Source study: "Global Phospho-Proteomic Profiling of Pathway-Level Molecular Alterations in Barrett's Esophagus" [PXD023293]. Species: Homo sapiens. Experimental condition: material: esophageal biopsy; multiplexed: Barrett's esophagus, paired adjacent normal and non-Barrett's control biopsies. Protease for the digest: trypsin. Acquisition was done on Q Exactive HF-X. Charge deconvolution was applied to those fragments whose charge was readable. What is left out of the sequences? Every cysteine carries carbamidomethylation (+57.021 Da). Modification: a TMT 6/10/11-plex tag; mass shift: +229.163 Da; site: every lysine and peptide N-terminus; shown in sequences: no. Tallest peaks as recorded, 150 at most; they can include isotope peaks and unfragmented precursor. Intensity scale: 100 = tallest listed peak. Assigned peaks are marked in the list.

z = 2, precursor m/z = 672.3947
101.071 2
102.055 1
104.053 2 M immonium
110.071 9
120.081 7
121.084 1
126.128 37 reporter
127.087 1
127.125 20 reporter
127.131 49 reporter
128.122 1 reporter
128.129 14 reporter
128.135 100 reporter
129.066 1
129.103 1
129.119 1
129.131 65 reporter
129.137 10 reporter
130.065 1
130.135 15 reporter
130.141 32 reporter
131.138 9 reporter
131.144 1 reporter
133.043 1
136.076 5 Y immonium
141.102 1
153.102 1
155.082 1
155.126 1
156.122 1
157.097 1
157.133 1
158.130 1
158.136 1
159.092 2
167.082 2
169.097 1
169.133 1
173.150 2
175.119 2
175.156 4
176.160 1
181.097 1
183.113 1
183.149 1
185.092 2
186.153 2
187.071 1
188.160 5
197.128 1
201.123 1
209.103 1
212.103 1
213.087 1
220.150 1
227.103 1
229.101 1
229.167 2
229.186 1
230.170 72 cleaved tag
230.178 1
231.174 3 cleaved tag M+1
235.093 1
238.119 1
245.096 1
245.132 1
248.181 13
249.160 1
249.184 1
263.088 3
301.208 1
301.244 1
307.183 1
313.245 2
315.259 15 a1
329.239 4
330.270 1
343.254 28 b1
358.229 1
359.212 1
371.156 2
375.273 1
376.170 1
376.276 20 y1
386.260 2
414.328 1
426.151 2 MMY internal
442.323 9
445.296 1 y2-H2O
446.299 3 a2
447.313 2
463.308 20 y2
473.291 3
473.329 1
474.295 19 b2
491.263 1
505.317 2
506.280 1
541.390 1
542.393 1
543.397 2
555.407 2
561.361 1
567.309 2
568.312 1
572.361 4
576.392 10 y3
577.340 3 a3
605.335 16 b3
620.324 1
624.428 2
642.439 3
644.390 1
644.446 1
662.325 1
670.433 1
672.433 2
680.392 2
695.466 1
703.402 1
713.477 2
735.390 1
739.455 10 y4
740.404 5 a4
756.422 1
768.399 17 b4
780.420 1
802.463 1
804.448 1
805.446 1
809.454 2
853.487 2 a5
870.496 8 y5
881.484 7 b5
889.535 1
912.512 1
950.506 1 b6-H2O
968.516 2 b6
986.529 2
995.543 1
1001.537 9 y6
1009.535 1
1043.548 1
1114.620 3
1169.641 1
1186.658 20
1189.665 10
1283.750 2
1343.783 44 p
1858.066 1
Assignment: LMMYISK (prob. 99%)
Modifications: only the fixed ones | Calculated mass: 1342.7758 Da | Intensity explained: 76% | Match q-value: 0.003 | Specificity: one end was not made by the enzyme | Order taken from the database: none